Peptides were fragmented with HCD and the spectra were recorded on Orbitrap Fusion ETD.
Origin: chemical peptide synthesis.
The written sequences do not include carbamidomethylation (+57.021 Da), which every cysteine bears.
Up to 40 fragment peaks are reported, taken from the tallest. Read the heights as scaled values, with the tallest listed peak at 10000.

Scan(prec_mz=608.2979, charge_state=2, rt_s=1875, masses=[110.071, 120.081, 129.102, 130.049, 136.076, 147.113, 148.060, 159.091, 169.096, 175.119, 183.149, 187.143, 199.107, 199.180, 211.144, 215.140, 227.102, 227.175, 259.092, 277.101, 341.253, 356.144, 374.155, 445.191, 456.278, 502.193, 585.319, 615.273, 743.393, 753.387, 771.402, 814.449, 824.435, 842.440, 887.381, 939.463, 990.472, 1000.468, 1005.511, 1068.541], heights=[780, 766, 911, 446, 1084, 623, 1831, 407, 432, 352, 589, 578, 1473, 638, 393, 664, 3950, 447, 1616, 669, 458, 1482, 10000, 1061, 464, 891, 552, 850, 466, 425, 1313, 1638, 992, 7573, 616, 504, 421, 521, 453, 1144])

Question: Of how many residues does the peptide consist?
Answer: Number of residues: 10.

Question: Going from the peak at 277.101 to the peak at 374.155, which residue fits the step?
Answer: Here the gap is 97.054, a match for proline (P) with its residue mass of 97.053.

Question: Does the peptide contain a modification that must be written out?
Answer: No.

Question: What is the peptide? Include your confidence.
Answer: KVIDEWAPEE
Confidence: 99%

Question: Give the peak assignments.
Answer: y1-H2O (130.049), y1 (148.060), immonium W (159.091), AP internal (169.096), PE-CO internal (199.107), b2-NH3 (211.144), PE internal (227.102), y2-H2O (259.092), y2 (277.101), b3 (341.253), y3-H2O (356.144), y3 (374.155), y4 (445.191), b4 (456.278), DEWA internal (502.193), b5 (585.319), b6-H2O (753.387), b6 (771.402), a7 (814.449), b7-H2O (824.435), b7 (842.440), b9 (1068.541)

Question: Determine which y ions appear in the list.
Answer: y1, y2, y3 and y4.

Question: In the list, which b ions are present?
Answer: b3, b4, b5, b6, b7 and b9.

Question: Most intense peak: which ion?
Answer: The m/z 374.155 peak is y3, meaning the last 3 residues (PEE), charge 1+.

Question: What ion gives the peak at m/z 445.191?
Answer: m/z 445.191, ion y4, the last 4 residues (APEE), charge 1+.